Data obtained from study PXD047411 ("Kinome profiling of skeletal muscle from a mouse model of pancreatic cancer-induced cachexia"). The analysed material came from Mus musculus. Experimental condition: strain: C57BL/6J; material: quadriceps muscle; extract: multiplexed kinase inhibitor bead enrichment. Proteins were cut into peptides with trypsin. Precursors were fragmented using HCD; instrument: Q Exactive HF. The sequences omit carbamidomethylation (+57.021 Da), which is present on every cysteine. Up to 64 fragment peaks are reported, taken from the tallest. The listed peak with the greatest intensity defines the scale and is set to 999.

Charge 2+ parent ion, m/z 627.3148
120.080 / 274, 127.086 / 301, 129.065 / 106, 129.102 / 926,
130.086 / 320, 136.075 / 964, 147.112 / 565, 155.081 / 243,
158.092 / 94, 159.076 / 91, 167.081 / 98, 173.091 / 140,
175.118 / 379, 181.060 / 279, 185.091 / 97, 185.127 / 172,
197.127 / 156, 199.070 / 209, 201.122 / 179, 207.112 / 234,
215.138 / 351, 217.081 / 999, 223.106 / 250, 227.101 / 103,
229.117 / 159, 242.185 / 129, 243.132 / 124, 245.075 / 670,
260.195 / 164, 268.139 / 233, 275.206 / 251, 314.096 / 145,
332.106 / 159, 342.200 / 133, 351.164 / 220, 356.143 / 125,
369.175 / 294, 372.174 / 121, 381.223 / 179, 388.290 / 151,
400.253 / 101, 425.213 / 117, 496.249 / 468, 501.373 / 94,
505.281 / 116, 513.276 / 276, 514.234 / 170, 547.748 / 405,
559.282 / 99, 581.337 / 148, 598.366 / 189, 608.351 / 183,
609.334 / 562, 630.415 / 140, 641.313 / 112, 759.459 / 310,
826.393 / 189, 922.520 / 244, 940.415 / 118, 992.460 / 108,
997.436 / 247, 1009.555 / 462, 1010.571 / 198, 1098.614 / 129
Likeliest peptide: DESYEELLKK 0.99
Modifications: none | Chemical formula: C55H88N12O21 | Monoisotopic mass: 1252.6187 Da | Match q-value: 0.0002 | Measured neutral mass: 1252.615 Da | Order taken from the database: D1-E2
Ion assignments: 129.102 y1-H2O | 130.086 y1-NH3 | 136.075 immonium Y | 147.112 y1 | 217.081 a2 | 245.075 b2 | 275.206 y2 | 314.096 b3-H2O | 332.106 b3 | 372.174 internal-EEL | 388.290 y3 | 501.373 y4 | 505.281 y8^2 | 630.415 y5 | 759.459 y6 | 922.520 y7 | 1009.555 y8